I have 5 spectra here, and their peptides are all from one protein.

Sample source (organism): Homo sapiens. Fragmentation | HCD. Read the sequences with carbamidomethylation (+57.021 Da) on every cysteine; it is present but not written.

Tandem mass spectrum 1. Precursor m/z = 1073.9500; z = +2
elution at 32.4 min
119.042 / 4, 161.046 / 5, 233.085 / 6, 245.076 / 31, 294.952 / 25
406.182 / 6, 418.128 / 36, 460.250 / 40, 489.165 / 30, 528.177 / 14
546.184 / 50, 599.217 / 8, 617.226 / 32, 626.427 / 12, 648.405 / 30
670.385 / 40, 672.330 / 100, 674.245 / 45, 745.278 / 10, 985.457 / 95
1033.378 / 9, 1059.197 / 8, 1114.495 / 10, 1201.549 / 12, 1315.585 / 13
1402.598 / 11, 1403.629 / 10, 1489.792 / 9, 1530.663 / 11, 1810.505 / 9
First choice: [Acetyl]-MDEAGAGASNSEPSEPDSPTR (prob. 0.99)
Fragment assignments:
mz,ion
672.330,y6
985.457,y9
546.184,b5
674.245,b7
460.250,y4
418.128,b3
617.226,b6
245.076,int. DE
489.165,b4
528.177,b5-H2O
1315.585,y12
1201.549,y11
1402.598,y13
1530.663,y15
745.278,b8
1114.495,y10
1033.378,b11
599.217,b6-H2O

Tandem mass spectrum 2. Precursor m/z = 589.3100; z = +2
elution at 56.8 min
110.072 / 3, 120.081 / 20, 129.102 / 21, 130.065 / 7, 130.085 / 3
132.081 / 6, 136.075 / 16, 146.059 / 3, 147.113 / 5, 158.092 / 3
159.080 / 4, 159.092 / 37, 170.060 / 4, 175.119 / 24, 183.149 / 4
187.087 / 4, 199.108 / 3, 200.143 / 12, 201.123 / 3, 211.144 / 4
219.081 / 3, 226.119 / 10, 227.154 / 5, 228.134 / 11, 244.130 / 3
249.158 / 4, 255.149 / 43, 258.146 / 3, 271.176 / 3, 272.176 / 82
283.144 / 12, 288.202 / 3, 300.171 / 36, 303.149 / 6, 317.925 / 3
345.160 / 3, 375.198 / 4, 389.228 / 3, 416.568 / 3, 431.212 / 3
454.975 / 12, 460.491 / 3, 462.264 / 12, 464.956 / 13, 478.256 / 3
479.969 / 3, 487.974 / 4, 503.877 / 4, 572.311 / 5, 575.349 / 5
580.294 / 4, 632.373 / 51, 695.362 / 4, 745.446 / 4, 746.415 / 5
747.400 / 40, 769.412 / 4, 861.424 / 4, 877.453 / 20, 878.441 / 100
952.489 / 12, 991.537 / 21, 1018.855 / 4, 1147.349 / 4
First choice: WLMN[Deamidated]GLSSLR (prob. 0.90)
Fragment assignments:
mz,ion
878.441,y8
272.176,a2
632.373,y6
747.400,y7
159.092,imm. W
300.171,b2
175.119,y1
462.264,y4
575.349,y5
201.123,int. LS
271.176,y2-NH3
431.212,b3
288.202,y2
258.146,int. GLS
158.092,y1-NH3

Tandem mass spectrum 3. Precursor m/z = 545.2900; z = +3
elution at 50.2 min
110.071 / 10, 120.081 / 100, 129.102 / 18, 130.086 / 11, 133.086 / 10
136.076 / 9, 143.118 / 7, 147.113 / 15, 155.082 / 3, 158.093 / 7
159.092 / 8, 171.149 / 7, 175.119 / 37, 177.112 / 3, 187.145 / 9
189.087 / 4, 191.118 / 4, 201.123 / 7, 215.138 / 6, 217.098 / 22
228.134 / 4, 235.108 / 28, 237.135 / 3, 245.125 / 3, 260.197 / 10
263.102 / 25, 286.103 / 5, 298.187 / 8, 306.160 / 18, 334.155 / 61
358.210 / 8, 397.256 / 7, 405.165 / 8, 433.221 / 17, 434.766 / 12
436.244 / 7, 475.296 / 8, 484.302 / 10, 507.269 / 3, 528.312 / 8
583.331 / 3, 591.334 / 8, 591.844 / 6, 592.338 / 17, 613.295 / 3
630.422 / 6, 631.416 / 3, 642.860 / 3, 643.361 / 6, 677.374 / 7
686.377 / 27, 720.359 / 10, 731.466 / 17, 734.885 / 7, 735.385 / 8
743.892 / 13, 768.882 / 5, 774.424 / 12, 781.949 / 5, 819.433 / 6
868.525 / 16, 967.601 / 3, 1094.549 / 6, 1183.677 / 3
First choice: FDSTTDVHTVASLLK (prob. 0.90)
Fragment assignments:
mz,ion
120.081,imm. F
235.108,a2
686.377,y13 2+
263.102,b2
129.102,y1-H2O
592.338,y11 2+
731.466,y7
868.525,y8
147.113,y1
743.892,y14 2+
434.766,y8 2+
130.086,y1-NH3
484.302,y9 2+
260.197,y2
110.071,imm. H
187.145,y3 2+
405.165,int. DSTT
475.296,y9-H2O 2+
735.385,y14-NH3 2+
677.374,y13-H2O 2+
201.123,int. TV
734.885,y14-H2O 2+
630.422,y6
189.087,int. ST
1183.677,y11
967.601,y9
237.135,int. VH
583.331,y11-H2O 2+
642.860,y12 2+

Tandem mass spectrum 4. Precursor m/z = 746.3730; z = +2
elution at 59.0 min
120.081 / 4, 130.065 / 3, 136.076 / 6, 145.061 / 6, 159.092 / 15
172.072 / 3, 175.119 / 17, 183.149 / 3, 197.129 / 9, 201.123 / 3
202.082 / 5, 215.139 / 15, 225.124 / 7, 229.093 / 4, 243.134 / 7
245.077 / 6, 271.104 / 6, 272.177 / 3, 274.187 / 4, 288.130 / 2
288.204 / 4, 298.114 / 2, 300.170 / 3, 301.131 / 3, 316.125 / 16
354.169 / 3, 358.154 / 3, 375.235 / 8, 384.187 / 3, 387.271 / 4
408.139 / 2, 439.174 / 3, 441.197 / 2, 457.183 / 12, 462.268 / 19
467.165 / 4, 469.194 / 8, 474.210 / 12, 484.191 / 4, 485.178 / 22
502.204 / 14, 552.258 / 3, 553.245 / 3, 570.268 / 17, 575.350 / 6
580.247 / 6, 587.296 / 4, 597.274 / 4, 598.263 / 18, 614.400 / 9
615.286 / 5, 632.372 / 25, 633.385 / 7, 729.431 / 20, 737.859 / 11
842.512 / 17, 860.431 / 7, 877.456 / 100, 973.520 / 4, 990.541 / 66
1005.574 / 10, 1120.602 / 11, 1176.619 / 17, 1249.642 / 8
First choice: SGGNWLMNGLSSLR (prob. 0.99)
Fragment assignments:
mz,ion
877.456,y8
990.541,y9
632.372,y6
485.178,b5-NH3
462.268,y4
598.263,b6-NH3
1176.619,y10
175.119,y1
316.125,b4
159.092,imm. W
502.204,b5
474.210,a5
737.859,precursor-NH3 2+
375.235,y3
860.431,y8-NH3
145.061,b2
575.350,y5
615.286,b6
202.082,b3
973.520,y9-NH3
229.093,int. GGN
587.296,a6
288.204,y2
484.191,b5-H2O
597.274,b6-H2O
172.072,int. GN
300.170,int. WL
301.131,int. NW
358.154,int. GNW
272.177,int. WL-CO
201.123,int. LS
298.114,b4-H2O
288.130,a4

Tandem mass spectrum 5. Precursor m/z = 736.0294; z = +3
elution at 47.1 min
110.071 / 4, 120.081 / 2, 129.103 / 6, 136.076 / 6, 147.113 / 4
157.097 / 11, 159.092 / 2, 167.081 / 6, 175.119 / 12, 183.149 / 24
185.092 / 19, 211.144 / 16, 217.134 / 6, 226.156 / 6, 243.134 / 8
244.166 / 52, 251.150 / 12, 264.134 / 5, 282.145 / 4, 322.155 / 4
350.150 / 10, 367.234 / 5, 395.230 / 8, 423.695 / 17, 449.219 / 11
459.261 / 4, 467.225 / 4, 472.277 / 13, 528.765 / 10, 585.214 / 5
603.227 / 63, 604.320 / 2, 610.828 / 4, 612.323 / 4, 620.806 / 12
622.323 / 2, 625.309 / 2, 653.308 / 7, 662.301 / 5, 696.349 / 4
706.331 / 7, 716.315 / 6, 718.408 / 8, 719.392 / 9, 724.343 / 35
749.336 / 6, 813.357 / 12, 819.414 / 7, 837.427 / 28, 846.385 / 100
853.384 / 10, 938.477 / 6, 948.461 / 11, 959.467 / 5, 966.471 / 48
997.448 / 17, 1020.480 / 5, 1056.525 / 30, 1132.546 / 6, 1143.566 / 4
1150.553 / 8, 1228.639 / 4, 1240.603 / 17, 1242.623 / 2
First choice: LHTDWALEPSPLPSSSEDPK (prob. 0.99)
Fragment assignments:
mz,ion
846.385,y8
603.227,int. PSSSED
244.166,y2
966.471,b8
724.343,b6
1056.525,y10
837.427,b7
183.149,int. PL-CO
185.092,int. PS
1240.603,y12
423.695,y8 2+
211.144,int. PL
251.150,b2
620.806,y12 2+
449.219,b4-H2O
157.097,int. PS-CO
948.461,b8-H2O
528.765,y10 2+
1150.553,b10
395.230,int. PSPL
243.134,int. LE
653.308,b5
819.414,b7-H2O
706.331,b6-H2O
129.103,y1-H2O
167.081,int. PS-H2O
938.477,a8
1132.546,b10-H2O
749.336,y7
226.156,y2-H2O
662.301,y6
264.134,int. PSP-H2O
959.467,y9
110.071,imm. H
467.225,b4
696.349,a6
282.145,int. PSP
147.113,y1
625.309,a5
159.092,imm. W

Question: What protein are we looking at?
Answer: Rho GTPase-activating protein 22 (ARHGAP22, Q7Z5H3).

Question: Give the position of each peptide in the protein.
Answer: FDSTTDVHTVASLLK (218-232), SGGNWLMNGLSSLR (456-469), WLMNGLSSLR (460-469), LHTDWALEPSPLPSSSEDPK (543-562), MDEAGAGASNSEPSEPDSPTR (570-590).

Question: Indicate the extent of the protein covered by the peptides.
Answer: 10% (70 of 698 residues).